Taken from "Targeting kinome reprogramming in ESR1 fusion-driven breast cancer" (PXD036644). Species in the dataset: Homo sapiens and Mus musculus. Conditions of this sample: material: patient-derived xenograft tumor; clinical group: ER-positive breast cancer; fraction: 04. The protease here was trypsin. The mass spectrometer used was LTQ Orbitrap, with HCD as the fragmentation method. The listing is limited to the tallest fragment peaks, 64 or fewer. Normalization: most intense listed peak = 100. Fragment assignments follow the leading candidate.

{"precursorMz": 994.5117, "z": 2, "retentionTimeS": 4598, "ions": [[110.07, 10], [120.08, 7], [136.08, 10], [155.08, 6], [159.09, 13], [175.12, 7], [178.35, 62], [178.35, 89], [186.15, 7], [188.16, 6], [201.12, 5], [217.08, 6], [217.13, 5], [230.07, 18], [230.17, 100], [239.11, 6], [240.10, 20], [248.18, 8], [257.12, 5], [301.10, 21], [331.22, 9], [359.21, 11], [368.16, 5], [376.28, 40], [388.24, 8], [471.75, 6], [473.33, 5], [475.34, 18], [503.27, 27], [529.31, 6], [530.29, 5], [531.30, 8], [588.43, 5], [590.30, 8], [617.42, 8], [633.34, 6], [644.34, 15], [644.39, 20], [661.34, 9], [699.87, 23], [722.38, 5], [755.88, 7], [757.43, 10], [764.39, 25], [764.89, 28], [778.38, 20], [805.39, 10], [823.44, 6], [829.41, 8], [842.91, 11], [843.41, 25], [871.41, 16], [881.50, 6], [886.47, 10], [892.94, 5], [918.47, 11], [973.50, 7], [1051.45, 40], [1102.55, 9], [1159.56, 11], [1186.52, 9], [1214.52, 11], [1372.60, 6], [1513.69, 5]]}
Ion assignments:
- y1, 376.28
- y2, 475.34
- y3, 588.43
- y10²⁺, 699.87
- b2, 388.24
- b3, 503.27
- b4, 590.30
- b5, 661.34
- b7, 805.39
- b9, 1051.45
- b10, 1214.52
- b12, 1513.69
- y13-NH3²⁺, 842.91
- a5, 633.34
- a10, 1186.52
- immonium Y, 136.08
- immonium W, 159.09
- cleaved tag, 230.17
Candidate: [+229.1629]-GTDSASGMDYWIVK[+229.1629] [near certain]
PTMs: a TMT 6/10/11-plex tag on the N-terminus and a TMT 6/10/11-plex tag on K14
Formula: C83[13C]8H140N18[15N]2O27S
Theoretical neutral mass: 1987.0127 Da
Cleavages seen: 10 of 13
Protein match: Dipeptidyl peptidase 1 (CTSC, P53634)
Residues: 413-426
Order taken from the database: G1-T2, S6-G7, M8-D9